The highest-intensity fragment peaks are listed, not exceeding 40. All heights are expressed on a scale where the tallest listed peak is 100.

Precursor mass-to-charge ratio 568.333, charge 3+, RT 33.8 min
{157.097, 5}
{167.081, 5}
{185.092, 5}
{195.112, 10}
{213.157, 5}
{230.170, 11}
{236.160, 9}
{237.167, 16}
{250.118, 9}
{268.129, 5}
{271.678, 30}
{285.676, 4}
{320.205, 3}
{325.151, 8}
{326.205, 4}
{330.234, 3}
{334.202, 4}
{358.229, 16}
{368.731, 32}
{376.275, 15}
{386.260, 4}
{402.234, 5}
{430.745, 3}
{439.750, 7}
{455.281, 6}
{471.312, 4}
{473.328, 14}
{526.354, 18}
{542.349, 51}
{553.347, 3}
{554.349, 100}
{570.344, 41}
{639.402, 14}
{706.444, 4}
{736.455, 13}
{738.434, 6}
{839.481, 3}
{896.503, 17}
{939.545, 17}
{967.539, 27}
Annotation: y1 +K[TMT6plex] 376.275, y2 +P 473.328, y2(2+) 237.167, y3 +S[Dehydrated] 542.349, y3(2+) 271.678, y4 +P 639.402, y4(2+) 320.205, y5 +P 736.455, y5(2+) 368.731, b2 +[TMT6plex]-GA 358.229, b3 +P 455.281, b4 +V 554.349, b6 +PS 738.434, b7 +T 839.481, b8 +G 896.503, b9 +A 967.539, a2 330.234, a4 526.354, a9 939.545, internal PS-28 157.097, internal PS[Dehydrated] 167.081, internal PS 185.092, internal PP 195.112, intact tag 230.170
Interpretation: [TMT6plex]-GAPVPSTGAPPS[Dehydrated]PK[TMT6plex]
Match probability: 90%
Chemical formula: C72[13C]8H129N17[15N]2O21
Theoretical neutral mass: 1701.9820 Da
Intensity explained: 79%
Bond coverage: 11 of 13
Protein match: Nascent polypeptide-associated complex subunit alpha, muscle-specific form (Naca, P70670)

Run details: Material from Mus musculus was analysed. Sample conditions: strain: C57BL/6J; material: quadriceps muscle; extract: TiO2 phosphopeptide enrichment (acetyl-lysine flow-through); sex: female; mixed groups: young, aged, aged + Corylin, pooled reference. Digestion enzyme: trypsin. Instrument for these spectra: Orbitrap Fusion Lumos.